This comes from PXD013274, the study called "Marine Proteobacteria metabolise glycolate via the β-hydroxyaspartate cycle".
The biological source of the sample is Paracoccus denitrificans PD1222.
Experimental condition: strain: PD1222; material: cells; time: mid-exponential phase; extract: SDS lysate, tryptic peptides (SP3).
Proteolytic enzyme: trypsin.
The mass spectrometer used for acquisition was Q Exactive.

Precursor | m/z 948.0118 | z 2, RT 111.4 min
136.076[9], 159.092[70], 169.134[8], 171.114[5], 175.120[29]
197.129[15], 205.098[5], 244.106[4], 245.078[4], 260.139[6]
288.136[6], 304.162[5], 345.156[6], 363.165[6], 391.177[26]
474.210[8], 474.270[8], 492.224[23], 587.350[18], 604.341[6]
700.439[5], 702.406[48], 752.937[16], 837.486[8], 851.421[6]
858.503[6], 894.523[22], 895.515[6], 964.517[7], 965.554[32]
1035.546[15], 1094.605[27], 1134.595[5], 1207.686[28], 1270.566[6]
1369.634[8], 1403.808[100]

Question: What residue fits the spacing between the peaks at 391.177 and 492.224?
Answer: The step is 101.047; threonine (T) has residue mass 101.048 and matches it.

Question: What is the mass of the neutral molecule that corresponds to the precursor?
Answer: It comes to 1894.009 Da, via (m/z − 1.00728) × 2.

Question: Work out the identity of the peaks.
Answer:
175.120,y1
304.162,y2
474.270,y4
587.350,y5
700.439,y6
837.486,y7
894.523,y8
965.554,y9
1094.605,y10
1207.686,y11
604.341,y11++
1403.808,y13
702.406,y13++
752.937,y14++
205.098,b2
391.177,b3
492.224,b4
474.210,b4-H2O
169.134,int PV-CO
171.114,int IG
197.129,int PV
244.106,int GW
260.139,int WT-CO
288.136,int WT
345.156,int GWT
159.092,imm(W)

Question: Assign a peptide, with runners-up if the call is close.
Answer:
- FGWTPVLEAGHIIGLER - secure

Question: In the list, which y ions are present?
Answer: y1, y2, y4, y5, y6, y7, y8, y9, y10, y11, y13 and y14.

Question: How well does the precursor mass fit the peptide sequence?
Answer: Error in ppm: -0.6 (calculated m/z 948.0123).